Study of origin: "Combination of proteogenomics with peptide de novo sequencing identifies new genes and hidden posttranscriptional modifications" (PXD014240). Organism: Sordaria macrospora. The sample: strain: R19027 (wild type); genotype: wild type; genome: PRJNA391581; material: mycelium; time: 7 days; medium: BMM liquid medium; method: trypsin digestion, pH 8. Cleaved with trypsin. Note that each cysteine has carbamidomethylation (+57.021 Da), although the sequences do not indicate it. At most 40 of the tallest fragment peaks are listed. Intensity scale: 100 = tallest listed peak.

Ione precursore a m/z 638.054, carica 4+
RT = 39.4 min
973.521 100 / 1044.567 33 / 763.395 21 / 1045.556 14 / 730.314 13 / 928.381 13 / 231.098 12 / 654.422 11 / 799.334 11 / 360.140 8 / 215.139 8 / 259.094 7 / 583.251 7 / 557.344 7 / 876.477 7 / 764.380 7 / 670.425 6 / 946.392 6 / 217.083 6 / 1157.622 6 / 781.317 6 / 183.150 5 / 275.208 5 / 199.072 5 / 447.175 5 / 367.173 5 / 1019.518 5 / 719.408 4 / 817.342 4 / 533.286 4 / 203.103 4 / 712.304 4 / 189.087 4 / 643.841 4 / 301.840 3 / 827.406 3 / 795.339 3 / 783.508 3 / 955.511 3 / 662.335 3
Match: TQHTDFSESTEEIAPLTEEEKK
Certainty: confident, 99%
Mods: none
Chemical formula: C108H169N27O44
Theoretical neutral mass: 2548.1817 Da
Backbone bonds with an ion: 14 of 21
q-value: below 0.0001
Source protein: Uncharacterized protein (SMACR_05524, A0A8S8ZZB1)
Observed mass: 2548.187 Da
Residues whose order the peaks leave open: T1-H3, T4-D5, S9-E11
Assignments:
  275.208 y_2
  533.286 y_4
  662.335 y_5
  763.395 y_6
  876.477 y_7
  973.521 y_8
  1044.567 y_9
  1157.622 y_10
  643.841 y_11²⁺
  367.173 b_3
  583.251 b_5
  730.314 b_6
  817.342 b_7
  946.392 b_8
  955.511 y_8-H2O
  712.304 b_6-H2O
  799.334 b_7-H2O
  928.381 b_8-H2O
  189.087 int. ST
  199.072 int. TD-H2O
  203.103 int. TE-CO
  215.139 int. LT
  217.083 int. TD
  231.098 int. TE
  259.094 int. EE
  360.140 int. TEE
  447.175 int. ESTE